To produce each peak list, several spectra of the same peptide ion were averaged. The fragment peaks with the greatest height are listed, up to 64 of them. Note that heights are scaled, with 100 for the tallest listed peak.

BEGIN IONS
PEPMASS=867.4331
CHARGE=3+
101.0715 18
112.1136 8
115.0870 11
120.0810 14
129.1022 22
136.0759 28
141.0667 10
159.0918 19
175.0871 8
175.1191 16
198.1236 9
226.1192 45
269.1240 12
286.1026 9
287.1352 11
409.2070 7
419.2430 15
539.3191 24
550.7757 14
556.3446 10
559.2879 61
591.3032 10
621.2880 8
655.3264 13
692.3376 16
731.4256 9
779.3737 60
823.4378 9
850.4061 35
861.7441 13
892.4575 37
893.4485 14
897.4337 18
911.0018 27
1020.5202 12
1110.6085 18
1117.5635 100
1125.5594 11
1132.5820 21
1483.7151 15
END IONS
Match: GTQAQFIM[+15.9949]EKYGIPQISTGDMLR
ID confidence: 0.90
Modifications: oxidation on M8; Protein match: Adenylate kinase (adk, P69441); Location: 14-36; Protein's organism: Escherichia coli; Residues the ladder does not order: G1-Q3, A4-I13, G19-D20, M21-L22
Peaks accounted for:
175.1191  y1
419.2430  y3
591.3032  y5
692.3376  y6
779.3737  y7
892.4575  y8
1020.5202  y9
1117.5635  y10
559.2879  y10++
287.1352  b3
1483.7151  b13
550.7757  y10-NH3++
141.0667  b2-H2O
269.1240  b3-H2O
861.7441  parent-NH3+++
198.1236  internal-PQ-CO
226.1192  internal-PQ
101.0715  Imm-Q
120.0810  Imm-F
136.0759  Imm-Y
893.4485  y8 iso1

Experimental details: The biological material was derived from Escherichia coli. How were the ions fragmented? By HCD.